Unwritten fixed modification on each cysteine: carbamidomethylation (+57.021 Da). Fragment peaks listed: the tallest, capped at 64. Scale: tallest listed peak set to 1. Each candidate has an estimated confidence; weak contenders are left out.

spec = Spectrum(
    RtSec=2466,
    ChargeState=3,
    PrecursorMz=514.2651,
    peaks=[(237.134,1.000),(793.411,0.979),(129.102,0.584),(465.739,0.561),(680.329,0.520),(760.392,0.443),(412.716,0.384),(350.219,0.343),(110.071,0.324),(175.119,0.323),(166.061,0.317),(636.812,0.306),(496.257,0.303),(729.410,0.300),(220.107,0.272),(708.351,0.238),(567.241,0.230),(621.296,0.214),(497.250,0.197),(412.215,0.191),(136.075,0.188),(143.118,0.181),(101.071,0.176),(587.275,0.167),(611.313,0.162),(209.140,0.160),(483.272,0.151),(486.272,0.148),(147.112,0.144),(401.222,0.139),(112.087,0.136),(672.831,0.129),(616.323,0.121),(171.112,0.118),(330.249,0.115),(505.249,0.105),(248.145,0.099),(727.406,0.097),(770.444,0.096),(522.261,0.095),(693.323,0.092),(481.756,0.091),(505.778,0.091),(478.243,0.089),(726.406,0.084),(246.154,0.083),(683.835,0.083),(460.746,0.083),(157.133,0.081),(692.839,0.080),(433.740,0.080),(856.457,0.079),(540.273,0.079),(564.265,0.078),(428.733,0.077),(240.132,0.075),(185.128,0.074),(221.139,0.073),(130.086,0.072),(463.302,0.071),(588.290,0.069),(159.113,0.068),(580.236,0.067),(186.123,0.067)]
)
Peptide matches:
1) YRETITRPEGYR (prob. 90%)
Modifications: none; Elemental formula: C67H105N21O21; Mass error: -3.8 ppm; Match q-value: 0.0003; Measured neutral mass: 1539.773 Da; Order not shown by the fragments: Y1-R2, E3-R7, P8-Y11
What each peak is:
  175.119 y1
  621.296 y5
  611.313 y10++
  460.746 b7++
  683.835 b11++
  112.087 R-NH3 immonium
  136.075 Y immonium

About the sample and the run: Proteolysis: trypsin. MS2 spectra: HCD, acquired on Orbitrap Exploris 480.